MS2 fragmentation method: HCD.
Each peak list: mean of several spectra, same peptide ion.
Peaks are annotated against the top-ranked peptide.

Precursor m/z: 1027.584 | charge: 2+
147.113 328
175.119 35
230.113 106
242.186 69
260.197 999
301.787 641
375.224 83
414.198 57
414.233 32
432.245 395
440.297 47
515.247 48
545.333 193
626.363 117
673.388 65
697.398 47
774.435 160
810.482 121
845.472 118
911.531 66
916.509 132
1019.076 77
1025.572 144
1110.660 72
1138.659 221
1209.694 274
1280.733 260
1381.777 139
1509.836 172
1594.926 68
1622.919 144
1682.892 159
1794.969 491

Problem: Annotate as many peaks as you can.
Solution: 147.11 -> y1+ | 260.20 -> y2+ | 375.22 -> y3+ | 432.25 -> y4+ | 545.33 -> y5+ | 673.39 -> y6+ | 774.44 -> y7+ | 845.47 -> y8+ | 916.51 -> y9+ | 440.30 -> b4+ | 626.36 -> b6+ | 697.40 -> b7+ | 810.48 -> b8+ | 911.53 -> b9+ | 1025.57 -> b10+ | 1138.66 -> b11+ | 1209.69 -> b12+ | 1280.73 -> b13+ | 1381.78 -> b14+ | 1509.84 -> b15+ | 1622.92 -> b16+ | 1794.97 -> b18+ | 242.19 -> y2-H2O+ | 414.23 -> y4-H2O+ | 1110.66 -> a11+ | 1594.93 -> a16+ | 1019.08 -> prec-NH3++ | 230.11 -> int TQ | 414.20 -> int QIGD

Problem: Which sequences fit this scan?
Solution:
- RLAVGEALTNIAATQIGDIK	99%

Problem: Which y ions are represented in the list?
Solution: y1, y2, y3, y4, y5, y6, y7, y8 and y9.

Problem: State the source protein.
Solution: Phosphoribosylformylglycinamidine synthase (purL, P15254), residues 713 to 732.